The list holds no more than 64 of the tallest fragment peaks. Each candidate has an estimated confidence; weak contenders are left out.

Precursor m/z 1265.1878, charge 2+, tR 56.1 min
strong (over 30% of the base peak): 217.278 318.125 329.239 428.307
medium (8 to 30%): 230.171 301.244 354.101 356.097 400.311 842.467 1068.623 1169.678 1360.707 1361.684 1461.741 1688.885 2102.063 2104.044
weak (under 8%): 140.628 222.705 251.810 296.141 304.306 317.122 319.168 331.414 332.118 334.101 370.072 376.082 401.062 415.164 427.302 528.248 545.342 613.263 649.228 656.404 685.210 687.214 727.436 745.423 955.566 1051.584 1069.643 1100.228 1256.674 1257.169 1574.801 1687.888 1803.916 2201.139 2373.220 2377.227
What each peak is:
y3: 319.168
y5: 545.342
y7: 745.423
y12: 1360.707
y13: 1461.741
y14: 1574.801
y15: 1687.888
y19: 2102.063
y20: 2201.139
b1: 329.239
b2: 428.307
b4: 656.404
b5: 727.436
b6: 842.467
b7: 955.566
b8: 1068.623
b9: 1169.678
a1: 301.244
a2: 400.311
precursor-NH3^2+: 1256.674
internal PMAD: 415.164
internal PMADI: 528.248
cleaved tag: 230.171
precursor-NH3^2+ iso1: 1257.169
y15 iso1: 1688.885
Assignment: [TMT6plex]-VVPMADIITPNQFEAELLSGR
Confidence: confident, 99%
Other candidates: none found
Modifications: a TMT 6/10/11-plex tag on the N-terminus | Calculated mass: 2528.3512 Da | Mass error: +3.9 ppm | Measured neutral mass: 2528.361 Da

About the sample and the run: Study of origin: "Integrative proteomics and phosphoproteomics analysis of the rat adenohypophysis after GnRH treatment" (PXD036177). The analysed material came from Rattus norvegicus. Conditions of this sample: material: adenohypophysis; multiplexed conditions: negative control and GnRH (gonadorelin) treated. Proteolysis: trypsin. Instrument: Q Exactive HF; fragmentation: HCD.